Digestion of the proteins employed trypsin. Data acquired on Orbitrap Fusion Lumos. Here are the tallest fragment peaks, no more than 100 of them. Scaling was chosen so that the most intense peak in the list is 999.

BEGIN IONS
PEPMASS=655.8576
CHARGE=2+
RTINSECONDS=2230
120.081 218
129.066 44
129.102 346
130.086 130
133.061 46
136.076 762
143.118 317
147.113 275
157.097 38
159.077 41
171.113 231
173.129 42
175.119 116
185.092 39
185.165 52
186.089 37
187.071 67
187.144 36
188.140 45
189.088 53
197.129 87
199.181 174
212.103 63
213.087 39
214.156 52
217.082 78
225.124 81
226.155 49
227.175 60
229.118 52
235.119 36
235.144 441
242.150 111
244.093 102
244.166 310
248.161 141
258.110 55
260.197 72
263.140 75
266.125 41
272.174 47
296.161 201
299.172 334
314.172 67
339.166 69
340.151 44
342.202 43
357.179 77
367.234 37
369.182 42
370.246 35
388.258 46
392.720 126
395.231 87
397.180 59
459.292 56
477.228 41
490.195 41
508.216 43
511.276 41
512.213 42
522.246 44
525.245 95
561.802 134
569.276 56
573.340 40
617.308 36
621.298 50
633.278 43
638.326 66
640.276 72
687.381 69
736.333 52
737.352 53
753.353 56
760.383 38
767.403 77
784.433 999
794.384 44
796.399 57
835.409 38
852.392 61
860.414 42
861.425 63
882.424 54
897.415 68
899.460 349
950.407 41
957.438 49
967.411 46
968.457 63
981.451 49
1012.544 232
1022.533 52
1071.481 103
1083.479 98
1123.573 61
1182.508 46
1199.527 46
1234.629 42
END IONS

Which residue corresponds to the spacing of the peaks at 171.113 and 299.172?
The residue matching the gap of 128.059 is glutamine (Q), residue mass 128.059.

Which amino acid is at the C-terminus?
K, lysine.

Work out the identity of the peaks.
147.113 -> y1; 260.197 -> y2; 388.258 -> y3; 459.292 -> y4; 573.340 -> y5; 687.381 -> y6; 784.433 -> y7; 392.720 -> y7(2+); 899.460 -> y8; 1012.544 -> y9; 171.113 -> b2; 299.172 -> b3; 129.102 -> y1-18; 130.086 -> y1-17; 370.246 -> y3-18; 767.403 -> y7-17; 1123.573 -> y10-17; 561.802 -> y10-18(2+); 395.231 -> b4-17; 143.118 -> a2; 357.179 -> int QLD; 525.245 -> int PNNAQ; 638.326 -> int PNNAQL

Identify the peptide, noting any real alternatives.
GLQLDPNNAQLK (99%)

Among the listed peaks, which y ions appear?
y1, y2, y3, y4, y5, y6, y7, y8 and y9.